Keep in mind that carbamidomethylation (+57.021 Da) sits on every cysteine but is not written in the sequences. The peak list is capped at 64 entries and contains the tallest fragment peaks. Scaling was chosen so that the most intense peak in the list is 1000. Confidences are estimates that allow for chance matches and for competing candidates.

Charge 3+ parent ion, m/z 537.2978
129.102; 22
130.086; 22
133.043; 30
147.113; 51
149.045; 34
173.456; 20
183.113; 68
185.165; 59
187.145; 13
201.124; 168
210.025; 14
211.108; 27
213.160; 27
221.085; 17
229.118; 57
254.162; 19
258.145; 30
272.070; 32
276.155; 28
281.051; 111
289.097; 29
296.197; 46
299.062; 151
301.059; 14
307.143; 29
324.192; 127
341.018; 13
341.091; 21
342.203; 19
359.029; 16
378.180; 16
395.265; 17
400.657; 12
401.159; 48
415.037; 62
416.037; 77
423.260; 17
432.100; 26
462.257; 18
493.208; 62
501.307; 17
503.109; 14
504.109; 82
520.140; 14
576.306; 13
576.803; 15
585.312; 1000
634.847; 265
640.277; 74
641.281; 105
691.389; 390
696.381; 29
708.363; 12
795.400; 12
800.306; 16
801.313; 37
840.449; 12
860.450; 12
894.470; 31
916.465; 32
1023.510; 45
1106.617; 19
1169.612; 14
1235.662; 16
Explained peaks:
147.11: y1 +K
276.16: y2 +E
462.26: y4 +SV
916.47: y8
1169.61: y10 +PR
585.31: y10++
634.85: y11++ +V
691.39: y12++ +I
229.12: b2 +EV
342.20: b3 +I
1235.66: b11
129.10: y1-H2O
130.09: y1-NH3
258.15: y2-H2O
576.31: y10-H2O++
576.80: y10-NH3++
211.11: b2-H2O
324.19: b3-H2O
423.26: b4-H2O
201.12: a2
185.17: VI-CO internal
213.16: VI internal
254.16: PR internal
Assignment: EVIVPRPEVESVEK
Match confidence: near certain, 99%
Alternatives: none found
Mods: none; Calculated monoisotopic mass: 1608.8723 Da; Bonds covered: 8 of 13; Protein match: Probable hemolysin-related protein (cbdbA1389, A0A916KN32); Position in protein: 205-218; Protein's organism: Dehalococcoides mccartyi; Neutral mass: 1608.872 Da; Residues whose order the peaks leave open: E1-V2, P5-R6, P7-E10

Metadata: Sample origin: Dehalococcoides mccartyi CBDB1. Urea lysis with freeze/thaw and sonication, DTT/IAA, trypsin digestion, C18 desalting; acetyl-lysine peptides enriched with PTMScan antibody beads; nanoLC C18 100 min gradient, Orbitrap Fusion or Q Exactive HF, HCD data-dependent acquisition. Sample conditions: strain: CBDB1; material: cells; medium: carbonate-buffered synthetic medium with acetate, hydrogen and 1,2,3-trichlorobenzene. Peptides were produced with trypsin as the protease.